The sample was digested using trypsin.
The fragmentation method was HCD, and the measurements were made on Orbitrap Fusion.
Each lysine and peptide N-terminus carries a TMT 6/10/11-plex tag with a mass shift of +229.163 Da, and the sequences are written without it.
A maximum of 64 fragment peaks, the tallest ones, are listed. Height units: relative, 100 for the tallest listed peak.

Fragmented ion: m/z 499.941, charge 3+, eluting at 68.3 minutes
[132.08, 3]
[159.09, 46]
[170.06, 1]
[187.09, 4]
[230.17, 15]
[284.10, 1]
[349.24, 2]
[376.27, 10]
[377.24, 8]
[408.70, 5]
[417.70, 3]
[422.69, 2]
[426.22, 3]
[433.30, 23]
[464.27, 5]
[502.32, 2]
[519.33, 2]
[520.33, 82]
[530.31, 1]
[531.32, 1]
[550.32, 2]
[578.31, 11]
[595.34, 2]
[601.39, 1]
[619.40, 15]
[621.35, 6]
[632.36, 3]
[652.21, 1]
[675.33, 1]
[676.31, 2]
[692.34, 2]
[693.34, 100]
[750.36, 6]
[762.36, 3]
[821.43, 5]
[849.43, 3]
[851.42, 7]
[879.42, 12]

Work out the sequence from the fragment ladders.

Converting the precursor at m/z 499.941 (3+) to neutral mass gives 1496.801 Da.

y series, read from the C-terminus, starting from water plus a proton (19.018):
y1 376.27: +357.25 = K(+229.16)
y2 433.30: +57.03 = G
y3 520.33: +87.03 = S
y4 619.40: +99.07 = V
Between the last y ion and the whole peptide (MH+): 878.41 = an unresolved gap

b ladder (N-terminus first), start = proton (1.007):
b1 377.24: +376.23 = F with the terminal +229.16
b2 464.27: +87.03 = S
b3 578.31: +114.04 = N
b4 693.34: +115.03 = D
b5 879.42: +186.08 = W

The match is FSNDWVSGK (calculated mass 1496.803 Da).

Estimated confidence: 99%
Peak assignments:
- 376.27: y1
- 433.30: y2
- 520.33: y3
- 619.40: y4
- 377.24: b1
- 464.27: b2
- 578.31: b3
- 693.34: b4
- 879.42: b5
- 502.32: y3-18
- 601.39: y4-18
- 675.33: b4-18
- 676.31: b4-17
- 349.24: a1
- 550.32: a3
- 851.42: a5
- 159.09: imm W
- 230.17: tag ion